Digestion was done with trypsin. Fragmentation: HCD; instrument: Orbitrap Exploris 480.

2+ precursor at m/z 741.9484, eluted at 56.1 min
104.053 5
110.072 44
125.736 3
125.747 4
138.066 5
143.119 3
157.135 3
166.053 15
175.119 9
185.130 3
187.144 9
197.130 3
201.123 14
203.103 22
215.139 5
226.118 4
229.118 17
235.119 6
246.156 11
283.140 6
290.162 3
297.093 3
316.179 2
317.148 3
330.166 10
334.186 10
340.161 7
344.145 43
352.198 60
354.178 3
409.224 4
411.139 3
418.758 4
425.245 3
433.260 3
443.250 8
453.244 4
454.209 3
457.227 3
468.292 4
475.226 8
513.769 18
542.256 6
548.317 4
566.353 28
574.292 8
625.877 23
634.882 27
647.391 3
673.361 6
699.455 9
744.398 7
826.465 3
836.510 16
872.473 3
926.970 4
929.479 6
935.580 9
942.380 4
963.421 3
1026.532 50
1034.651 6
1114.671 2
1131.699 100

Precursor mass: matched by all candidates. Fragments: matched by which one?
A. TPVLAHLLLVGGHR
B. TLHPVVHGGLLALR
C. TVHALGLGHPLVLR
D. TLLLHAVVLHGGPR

TLHPVVHGGLLALR, choice B.

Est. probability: 99%
Identified fragments: 110.07: imm(H), 157.14: internal LA-CO, 175.12: y1, 185.13: internal LA, 187.14: a2, 197.13: b2-H2O, 215.14: b2, 235.12: internal HP, 334.19: b3-H2O, 352.20: b3, 418.76: y8++, 468.29: y9++, 548.32: b5, 566.35: y11++, 634.88: y12++, 647.39: b6, 699.46: y7, 836.51: y8, 935.58: y9, 1034.65: y10, 1114.67: y11-NH3, 1131.70: y11
Likely also present: TLDLIAAQNPQNPS, charge 2, m/z 741.38; its peaks: 203.10: y2, 317.15: y3, 330.17: b3, 443.25: b4, 542.26: y5, 826.47: b8